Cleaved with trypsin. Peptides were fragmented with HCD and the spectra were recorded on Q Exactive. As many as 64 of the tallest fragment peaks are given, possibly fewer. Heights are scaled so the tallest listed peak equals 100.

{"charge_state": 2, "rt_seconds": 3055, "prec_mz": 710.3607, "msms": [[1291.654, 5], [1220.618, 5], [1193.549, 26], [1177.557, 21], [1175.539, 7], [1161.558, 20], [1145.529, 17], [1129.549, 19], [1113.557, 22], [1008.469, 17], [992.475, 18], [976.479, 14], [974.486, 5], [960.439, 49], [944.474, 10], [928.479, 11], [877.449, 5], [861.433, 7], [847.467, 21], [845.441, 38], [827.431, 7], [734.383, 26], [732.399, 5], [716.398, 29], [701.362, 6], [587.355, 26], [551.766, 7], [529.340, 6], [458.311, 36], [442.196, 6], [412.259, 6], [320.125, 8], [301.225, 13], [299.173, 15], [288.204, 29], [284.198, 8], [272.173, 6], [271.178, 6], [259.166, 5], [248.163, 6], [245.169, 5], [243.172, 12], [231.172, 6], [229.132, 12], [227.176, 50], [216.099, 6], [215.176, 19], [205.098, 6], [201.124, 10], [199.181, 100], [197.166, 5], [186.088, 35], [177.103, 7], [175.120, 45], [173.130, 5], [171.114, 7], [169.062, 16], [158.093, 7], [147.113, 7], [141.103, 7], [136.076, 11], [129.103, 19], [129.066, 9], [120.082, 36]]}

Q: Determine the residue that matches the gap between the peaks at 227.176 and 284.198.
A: Gap of 57.022 observed, consistent with residue mass 57.021 for glycine (G).

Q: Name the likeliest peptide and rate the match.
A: LLGQM(+31.99)EEEGILR (confidence 90%)

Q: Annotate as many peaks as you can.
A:
175.120  y1
288.204  y2
458.311  y4
587.355  y5
716.398  y6
845.441  y7
1008.469  y8
1193.549  y10
227.176  b2
284.198  b3
412.259  b4
158.093  y1-NH3
271.178  y2-NH3
827.431  y7-H2O
1175.539  y10-H2O
199.181  a2
701.362  p-H2O(2+)
171.114  int LG
186.088  int GQ
299.173  int LGQ

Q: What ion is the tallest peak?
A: Ion: a2. m/z: 199.181. Corresponds to the first 2 residues (LL), charge 1+, minus CO.

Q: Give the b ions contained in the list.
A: b2, b3 and b4.